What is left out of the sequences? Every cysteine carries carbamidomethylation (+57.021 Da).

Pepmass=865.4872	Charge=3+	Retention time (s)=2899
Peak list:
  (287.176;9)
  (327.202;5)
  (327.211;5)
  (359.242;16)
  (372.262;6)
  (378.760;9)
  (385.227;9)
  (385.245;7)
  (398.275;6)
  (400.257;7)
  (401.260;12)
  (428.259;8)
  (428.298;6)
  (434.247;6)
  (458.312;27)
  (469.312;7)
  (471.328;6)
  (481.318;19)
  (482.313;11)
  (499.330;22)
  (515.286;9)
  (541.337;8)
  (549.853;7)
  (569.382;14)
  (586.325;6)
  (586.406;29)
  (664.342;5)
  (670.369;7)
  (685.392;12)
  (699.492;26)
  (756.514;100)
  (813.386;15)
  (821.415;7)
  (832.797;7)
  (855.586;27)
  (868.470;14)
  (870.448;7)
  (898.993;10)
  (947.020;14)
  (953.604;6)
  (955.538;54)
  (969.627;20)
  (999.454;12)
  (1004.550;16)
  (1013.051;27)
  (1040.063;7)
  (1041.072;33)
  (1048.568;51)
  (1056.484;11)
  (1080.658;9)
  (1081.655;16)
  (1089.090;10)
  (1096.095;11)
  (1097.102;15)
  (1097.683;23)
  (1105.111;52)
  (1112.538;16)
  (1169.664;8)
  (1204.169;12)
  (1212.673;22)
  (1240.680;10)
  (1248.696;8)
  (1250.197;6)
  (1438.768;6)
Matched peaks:
y3+ 359.242
y4+ 458.312
y5+ 586.406
y6+ 699.492
y7+ 756.514
y7++ 378.760
y8+ 855.586
y8++ 428.298
y9+ 969.627
y10+ 1097.683
y16++ 898.993
y17++ 955.538
y18++ 1013.051
y19++ 1048.568
y20++ 1105.111
y22++ 1212.673
b5+ 499.330
b7+ 685.392
b16++ 870.448
y5-NH3+ 569.382
y10-NH3+ 1080.658
y13-NH3+ 1438.768
y17-NH3++ 947.020
y19-NH3++ 1040.063
y20-H2O++ 1096.095
y22-NH3++ 1204.169
b5-H2O+ 481.318
a5+ 471.328
int ASK 287.176
int ASKL 400.257
Proposed sequence: VASKLADLRGQNEDQNVGIKVALR
Certainty: 0.99
Not ruled out: none close
Formula: C110H192N36O36
Monoisotopic mass: 2593.4300 Da
Mass error: +3.8 ppm
Share of listed intensity explained: 66%
Bonds covered: 14 of 23
Residues the ladder does not order: V1-A2, S3-K4, R9-D14, A22-R24

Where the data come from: The protease here was trypsin.